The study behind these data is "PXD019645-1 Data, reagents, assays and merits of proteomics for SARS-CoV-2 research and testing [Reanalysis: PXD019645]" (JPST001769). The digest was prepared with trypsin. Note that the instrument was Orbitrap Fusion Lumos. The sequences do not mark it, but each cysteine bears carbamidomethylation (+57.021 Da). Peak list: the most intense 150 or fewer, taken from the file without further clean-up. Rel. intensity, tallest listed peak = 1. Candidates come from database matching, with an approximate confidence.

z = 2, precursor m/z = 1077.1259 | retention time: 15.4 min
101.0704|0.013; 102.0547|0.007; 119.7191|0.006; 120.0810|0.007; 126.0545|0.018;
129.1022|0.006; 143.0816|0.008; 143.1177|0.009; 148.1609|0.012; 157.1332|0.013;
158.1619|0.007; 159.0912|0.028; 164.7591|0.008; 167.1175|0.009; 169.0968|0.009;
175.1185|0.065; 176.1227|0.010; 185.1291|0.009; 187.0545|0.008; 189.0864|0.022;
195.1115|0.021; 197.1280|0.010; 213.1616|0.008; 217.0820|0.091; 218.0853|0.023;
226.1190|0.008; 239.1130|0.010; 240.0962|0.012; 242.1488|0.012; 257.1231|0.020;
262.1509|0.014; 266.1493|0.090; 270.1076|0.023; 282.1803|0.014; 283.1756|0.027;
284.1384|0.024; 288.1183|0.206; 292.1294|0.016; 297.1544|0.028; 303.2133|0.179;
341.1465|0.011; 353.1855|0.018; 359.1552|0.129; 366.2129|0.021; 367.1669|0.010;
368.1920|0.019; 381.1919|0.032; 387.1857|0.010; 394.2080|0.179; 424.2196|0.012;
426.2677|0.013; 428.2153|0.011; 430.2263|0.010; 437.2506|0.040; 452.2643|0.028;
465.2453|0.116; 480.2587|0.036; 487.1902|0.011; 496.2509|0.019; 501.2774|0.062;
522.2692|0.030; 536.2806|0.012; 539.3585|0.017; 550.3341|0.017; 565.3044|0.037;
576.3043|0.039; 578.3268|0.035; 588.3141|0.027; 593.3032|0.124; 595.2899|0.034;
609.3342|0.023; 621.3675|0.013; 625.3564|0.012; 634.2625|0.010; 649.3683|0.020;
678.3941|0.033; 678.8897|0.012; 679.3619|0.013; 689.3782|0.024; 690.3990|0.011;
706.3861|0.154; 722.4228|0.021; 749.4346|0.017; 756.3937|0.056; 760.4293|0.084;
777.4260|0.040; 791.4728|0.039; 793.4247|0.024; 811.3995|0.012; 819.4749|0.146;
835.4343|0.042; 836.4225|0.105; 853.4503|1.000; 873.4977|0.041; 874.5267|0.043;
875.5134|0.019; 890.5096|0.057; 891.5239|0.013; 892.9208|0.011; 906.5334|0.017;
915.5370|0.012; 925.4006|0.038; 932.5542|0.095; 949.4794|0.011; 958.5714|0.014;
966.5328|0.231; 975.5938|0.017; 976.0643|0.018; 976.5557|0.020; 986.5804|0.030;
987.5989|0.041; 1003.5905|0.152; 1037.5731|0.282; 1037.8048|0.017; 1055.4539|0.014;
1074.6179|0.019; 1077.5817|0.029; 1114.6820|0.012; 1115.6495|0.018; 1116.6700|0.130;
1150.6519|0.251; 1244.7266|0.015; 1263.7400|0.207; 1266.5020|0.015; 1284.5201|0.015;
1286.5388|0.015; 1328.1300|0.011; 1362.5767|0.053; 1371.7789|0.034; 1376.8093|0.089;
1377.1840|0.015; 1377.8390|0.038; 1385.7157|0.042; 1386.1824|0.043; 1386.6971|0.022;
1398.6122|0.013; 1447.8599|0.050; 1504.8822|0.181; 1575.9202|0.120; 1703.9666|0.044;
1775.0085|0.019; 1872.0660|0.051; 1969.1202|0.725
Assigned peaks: y1 +R = 175.12, y5 = 501.28, y6 +S = 588.31, y8 +PA = 756.39, y9 +P = 853.45, y10 +L = 966.53, y11 +A = 1037.57, y12 +L = 1150.65, y13 +L = 1263.74, y14 +L = 1376.81, y15 +A = 1447.86, y16 +G = 1504.88, y17 +A = 1575.92, y18 +Q = 1703.97, y19 +A = 1775.01, y20 +P = 1872.07, y21 +P = 1969.12, b2 +AL = 185.13, b3 +P = 282.18, b6 +PAQ = 578.33, b7 +A = 649.37, b8 +G = 706.39, b9 +A = 777.43, b10 +L = 890.51, b11 +L = 1003.59, b12 +L = 1116.67, y9-18 = 835.43, y9-17 = 836.42, y21-18^2 = 976.06, b2-18 = 167.12, a2 = 157.13, a6 = 550.33, a7 = 621.37, a8 = 678.39, a11 = 975.59, int. AA = 143.08, int. PA = 169.10, int. PP = 195.11, int. GAL = 242.15, int. QAG = 257.12, int. PPA = 266.15, int. PAQ = 297.15, int. PAQA = 368.19, int. PPAQ = 394.21, int. PPAQA = 465.25, int. PAQAGA = 496.25, int. PPAQAG = 522.27, immonium Q = 101.07, y1 M+1 = 176.12
Suggested sequence: ALPPAQAGALLLALPPASPSAAR
Confidence in the match: confident, 99%
Alternatives: nothing close
Formula: C98H165N27O27
Monoisotopic mass: 2152.2368 Da
Mass error: +0.2 ppm
Explained intensity: 64%
Bond coverage: 17 of 22
Precursor neutral mass: 2152.237 Da
Order taken from the database: A1-L2, P16-A17, P19-A22